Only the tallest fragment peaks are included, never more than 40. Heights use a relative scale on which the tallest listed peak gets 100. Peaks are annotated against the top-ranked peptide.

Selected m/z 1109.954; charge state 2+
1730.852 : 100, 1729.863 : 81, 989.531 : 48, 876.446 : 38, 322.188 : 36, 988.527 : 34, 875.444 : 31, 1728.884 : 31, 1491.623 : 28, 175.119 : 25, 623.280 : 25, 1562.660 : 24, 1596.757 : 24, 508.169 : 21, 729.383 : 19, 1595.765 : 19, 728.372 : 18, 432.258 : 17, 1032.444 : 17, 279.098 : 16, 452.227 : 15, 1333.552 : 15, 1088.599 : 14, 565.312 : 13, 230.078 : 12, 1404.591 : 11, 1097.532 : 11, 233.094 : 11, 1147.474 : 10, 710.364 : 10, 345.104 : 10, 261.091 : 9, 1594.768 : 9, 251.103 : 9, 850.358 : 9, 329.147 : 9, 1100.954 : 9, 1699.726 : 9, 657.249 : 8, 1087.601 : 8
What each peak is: [(175.119, "y1+"), (233.094, "a2+"), (261.091, "b2+"), (322.188, "y2+"), (623.280, "y5+"), (657.249, "b5+"), (850.358, "y14++"), (1032.444, "y8+"), (1100.954, "precursor-H2O++"), (1147.474, "y9+"), (1333.552, "y10+"), (1404.591, "y11+"), (1491.623, "y12+"), (1562.660, "y13+"), (1699.726, "y14+")]
Best match: EMVC(+57.02)HASAWDFFDGEDFR
Chance of being right: 99%
Modified residues: carbamidomethylation on C4 | Elemental formula: C98H131N25O31S2 | Theoretical neutral mass: 2217.8884 Da | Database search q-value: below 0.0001 | Protein match: Angiotensin-converting enzyme (B9X255) | Position in protein: 343-360 | Neutral mass: 2217.893 Da | Order not shown by the fragments: E1-M2, V3-C4, F11-D13, G14-D16

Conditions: Sample species: Bombyx mori. Sample conditions: material: whole animal; time: pupa, day 3 post-pupation; stage: pupa. The protease used was trypsin. Measured on Orbitrap Exploris 480 (HCD).